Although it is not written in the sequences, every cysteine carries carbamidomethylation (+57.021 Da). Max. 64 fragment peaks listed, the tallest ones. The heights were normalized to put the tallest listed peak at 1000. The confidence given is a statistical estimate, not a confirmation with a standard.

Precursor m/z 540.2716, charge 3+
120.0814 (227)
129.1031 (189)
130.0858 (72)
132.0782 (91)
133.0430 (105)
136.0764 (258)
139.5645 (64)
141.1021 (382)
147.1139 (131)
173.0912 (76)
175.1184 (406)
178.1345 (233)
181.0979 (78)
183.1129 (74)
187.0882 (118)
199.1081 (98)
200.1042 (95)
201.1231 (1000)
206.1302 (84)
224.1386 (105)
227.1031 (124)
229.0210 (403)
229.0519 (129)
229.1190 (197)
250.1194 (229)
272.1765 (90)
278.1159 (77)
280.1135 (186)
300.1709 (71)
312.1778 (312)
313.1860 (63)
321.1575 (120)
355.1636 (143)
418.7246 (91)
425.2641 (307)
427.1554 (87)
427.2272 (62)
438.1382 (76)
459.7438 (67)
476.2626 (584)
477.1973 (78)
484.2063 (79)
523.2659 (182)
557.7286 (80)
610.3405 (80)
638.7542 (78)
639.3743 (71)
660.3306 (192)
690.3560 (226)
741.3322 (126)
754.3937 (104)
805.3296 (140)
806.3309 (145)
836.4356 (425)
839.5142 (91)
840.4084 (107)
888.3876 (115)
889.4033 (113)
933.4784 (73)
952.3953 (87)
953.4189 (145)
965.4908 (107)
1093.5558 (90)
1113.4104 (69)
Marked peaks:
ion	m/z
y1	175.1184
y5	610.3405
y7	836.4356
y7++	418.7246
y8	965.4908
y9	1093.5558
y11++	660.3306
b2	300.1709
a2	272.1765
Candidate: LWPEQEPEHQLGR
Estimated probability: 0.98
Theoretical neutral mass: 1617.7900 Da; Intensity explained: 15%; Cleavages seen: 6 of 12; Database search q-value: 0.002; Protein: Kinase non-catalytic C-lobe domain-containing protein 1 (KNDC1, Q76NI1); Stretches of unproven order: L1-W2, P3-E4, P7-E8, H9-G12

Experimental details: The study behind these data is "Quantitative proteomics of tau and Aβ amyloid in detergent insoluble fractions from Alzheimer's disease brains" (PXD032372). The sample under study is from Homo sapiens. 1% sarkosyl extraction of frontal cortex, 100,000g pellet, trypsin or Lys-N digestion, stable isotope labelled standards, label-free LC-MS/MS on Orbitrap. Recorded for this sample: material: frontal cortex; clinical group: Alzheimer's disease. Protease used: trypsin. Peptides were fragmented with HCD and the spectra were recorded on Orbitrap Eclipse.